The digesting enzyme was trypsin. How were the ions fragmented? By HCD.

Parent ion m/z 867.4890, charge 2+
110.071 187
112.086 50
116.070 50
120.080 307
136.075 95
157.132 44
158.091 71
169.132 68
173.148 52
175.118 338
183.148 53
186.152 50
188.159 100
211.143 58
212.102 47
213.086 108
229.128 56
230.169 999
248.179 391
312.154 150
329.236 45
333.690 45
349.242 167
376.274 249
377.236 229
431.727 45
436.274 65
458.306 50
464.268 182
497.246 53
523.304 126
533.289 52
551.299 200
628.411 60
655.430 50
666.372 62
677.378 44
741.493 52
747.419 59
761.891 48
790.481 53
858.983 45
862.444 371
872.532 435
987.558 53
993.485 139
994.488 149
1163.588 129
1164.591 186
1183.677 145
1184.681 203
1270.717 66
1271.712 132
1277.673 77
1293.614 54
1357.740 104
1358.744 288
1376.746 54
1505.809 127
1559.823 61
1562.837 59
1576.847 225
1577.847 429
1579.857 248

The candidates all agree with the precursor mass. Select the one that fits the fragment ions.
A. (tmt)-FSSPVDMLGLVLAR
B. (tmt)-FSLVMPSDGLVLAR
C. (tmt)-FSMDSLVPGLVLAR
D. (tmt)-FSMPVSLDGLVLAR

A = (tmt)-FSSPVDMLGLVLAR.

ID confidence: 0.99
Assigned peaks:
- y1+, 175.118
- y4+, 458.306
- y6+, 628.411
- y7+, 741.493
- y8+, 872.532
- y9+, 987.558
- y11+, 1183.677
- y12+, 1270.717
- y13+, 1357.740
- b1+, 377.236
- b2+, 464.268
- b3+, 551.299
- b5+, 747.419
- b6+, 862.444
- b7+, 993.485
- b9+, 1163.588
- y1-NH3+, 158.091
- y2-NH3+, 229.128
- b3-H2O+, 533.289
- a1+, 349.242
- a2+, 436.274
- a3+, 523.304
- prec-NH3++, 858.983
- internal PVD, 312.154
- immonium R-NH3, 112.086
- immonium F, 120.080
- tag ion, 230.169
- b7+ isotope, 994.488
- b9+ isotope, 1164.591
- y11+ isotope, 1184.681